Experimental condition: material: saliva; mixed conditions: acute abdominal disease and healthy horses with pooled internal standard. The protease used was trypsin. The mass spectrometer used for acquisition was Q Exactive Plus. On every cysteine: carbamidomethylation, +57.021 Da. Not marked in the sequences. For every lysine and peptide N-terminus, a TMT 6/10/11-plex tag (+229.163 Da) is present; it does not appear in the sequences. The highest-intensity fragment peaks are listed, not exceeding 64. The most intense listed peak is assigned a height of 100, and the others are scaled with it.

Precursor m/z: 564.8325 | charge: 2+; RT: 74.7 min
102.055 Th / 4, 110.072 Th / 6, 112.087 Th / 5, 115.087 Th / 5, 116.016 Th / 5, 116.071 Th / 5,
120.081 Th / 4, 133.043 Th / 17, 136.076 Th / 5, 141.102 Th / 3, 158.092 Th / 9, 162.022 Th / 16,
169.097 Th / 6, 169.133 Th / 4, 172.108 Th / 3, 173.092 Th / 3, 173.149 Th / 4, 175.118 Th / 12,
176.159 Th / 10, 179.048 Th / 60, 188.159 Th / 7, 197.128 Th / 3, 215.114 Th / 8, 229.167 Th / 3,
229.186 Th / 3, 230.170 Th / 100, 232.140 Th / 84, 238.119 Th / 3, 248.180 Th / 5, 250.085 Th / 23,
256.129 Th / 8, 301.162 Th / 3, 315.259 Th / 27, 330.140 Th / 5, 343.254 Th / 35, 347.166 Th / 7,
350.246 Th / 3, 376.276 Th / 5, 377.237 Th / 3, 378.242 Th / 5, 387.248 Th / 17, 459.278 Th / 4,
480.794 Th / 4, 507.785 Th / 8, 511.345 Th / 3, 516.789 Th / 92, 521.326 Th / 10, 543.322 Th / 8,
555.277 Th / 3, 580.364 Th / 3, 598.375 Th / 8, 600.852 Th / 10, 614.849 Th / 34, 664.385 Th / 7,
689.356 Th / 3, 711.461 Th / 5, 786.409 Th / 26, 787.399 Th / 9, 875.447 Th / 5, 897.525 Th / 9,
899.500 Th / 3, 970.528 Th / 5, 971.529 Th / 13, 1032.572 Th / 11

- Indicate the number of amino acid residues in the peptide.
  Peptide length = 9 residues.

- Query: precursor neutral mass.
  1127.650 Da, the result of (m/z minus 1.00728) times 2.

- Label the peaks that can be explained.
  175.118: y1 +R
232.140: y2 +G
347.166: y3 +N[Deamidated]
689.356: y7
786.409: y8 +P
343.254: b1 +L
511.345: b3 +PA
598.375: b4 +S
711.461: b5 +L
897.525: b7 +AN[Deamidated]
158.092: y1-NH3
215.114: y2-NH3
330.140: y3-NH3
580.364: b4-H2O
315.259: a1
238.119: internal PAS-H2O
256.129: internal PAS
555.277: internal PASLAN[Deamidated]
112.087: R-NH3 immonium
230.170: whole tag

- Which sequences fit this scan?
  - LPASLAN[Deamidated]GR	0.99